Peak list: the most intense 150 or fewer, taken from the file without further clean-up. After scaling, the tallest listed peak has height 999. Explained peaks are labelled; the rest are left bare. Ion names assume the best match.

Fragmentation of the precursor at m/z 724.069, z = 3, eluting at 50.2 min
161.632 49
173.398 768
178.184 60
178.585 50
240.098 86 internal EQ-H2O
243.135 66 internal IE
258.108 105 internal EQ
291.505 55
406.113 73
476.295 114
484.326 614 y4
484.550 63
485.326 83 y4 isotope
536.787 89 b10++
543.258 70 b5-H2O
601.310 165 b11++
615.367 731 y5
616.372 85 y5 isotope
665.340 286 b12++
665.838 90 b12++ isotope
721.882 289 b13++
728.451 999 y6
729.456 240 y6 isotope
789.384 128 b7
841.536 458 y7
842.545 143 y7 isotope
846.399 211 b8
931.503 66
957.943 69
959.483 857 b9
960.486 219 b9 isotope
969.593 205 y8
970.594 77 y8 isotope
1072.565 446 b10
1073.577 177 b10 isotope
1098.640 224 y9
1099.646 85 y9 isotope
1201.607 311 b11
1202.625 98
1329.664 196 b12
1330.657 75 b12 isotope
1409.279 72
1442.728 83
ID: TSTDREVGLIEQLLMPLVR (confidence 99%)
Modifications: none; Theoretical neutral mass: 2169.1827 Da; Matched intensity: 83%; Bond coverage: 9 of 18; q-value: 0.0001; Protein: MerR family regulatory protein (FEAC_03430, A0A0D8FXU3); Protein's organism: Ferrimicrobium acidiphilum; Measured neutral mass: 2169.185 Da; Order taken from the database: T1-V7, P16-R19

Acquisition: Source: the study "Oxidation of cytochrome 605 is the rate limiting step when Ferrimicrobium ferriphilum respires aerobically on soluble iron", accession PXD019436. Organism(s): Ferrimicrobium acidiphilum DSM 19497. Sample details: run type: fraction series; strain: DSM 19497; material: cells; fraction: basic reverse phase fraction 06. The protein sample was treated with trypsin for digestion. Peptides were fragmented with HCD and the spectra were recorded on Orbitrap Fusion.